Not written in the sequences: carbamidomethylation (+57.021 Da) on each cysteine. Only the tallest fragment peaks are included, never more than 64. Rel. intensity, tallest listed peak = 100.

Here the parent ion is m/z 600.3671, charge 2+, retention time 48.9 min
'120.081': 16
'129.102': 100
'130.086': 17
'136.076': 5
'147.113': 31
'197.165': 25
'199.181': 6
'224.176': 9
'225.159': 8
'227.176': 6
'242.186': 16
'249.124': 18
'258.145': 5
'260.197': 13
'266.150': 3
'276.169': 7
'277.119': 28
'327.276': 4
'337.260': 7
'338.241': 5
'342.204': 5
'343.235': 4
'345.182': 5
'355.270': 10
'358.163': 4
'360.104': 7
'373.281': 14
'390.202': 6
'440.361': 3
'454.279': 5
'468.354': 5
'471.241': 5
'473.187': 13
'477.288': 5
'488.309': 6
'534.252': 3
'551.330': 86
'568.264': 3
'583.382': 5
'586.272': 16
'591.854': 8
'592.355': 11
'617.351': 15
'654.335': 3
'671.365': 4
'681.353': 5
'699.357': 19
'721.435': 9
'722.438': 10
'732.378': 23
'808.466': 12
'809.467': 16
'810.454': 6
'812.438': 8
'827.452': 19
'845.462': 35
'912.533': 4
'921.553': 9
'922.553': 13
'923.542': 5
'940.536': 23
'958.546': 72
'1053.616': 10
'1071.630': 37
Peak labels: 147.113: y1, 260.197: y2, 373.281: y3, 488.309: y4, 617.351: y5, 732.378: y6, 845.462: y7, 958.546: y8, 1071.630: y9, 242.186: b2, 355.270: b3, 468.354: b4, 583.382: b5, 827.452: b7, 940.536: b8, 1053.616: b9, 129.102: y1-H2O, 130.086: y1-NH3, 224.176: b2-H2O, 225.159: b2-NH3, 337.260: b3-H2O, 338.241: b3-NH3, 327.276: a3, 440.361: a4, 591.854: precursor-NH3^2, 199.181: int. LL-CO, 227.176: int. LL, 342.204: int. LLD, 358.163: int. LDE, 360.104: int. DED, 471.241: int. LLDE, 473.187: int. LDED, 592.355: precursor-NH3^2 isotope
Interpretation: KLLLDEDLIK
Confidence: 99%
Mods: none
Elemental formula: C55H98N12O17
Explained intensity: 60%
Source protein: Outer dynein arm-docking complex subunit 4 (ODAD4, Q96NG3)
Neutral mass: 1198.720 Da

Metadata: The origin of the sample is Homo sapiens. The data were collected using HCD fragmentation.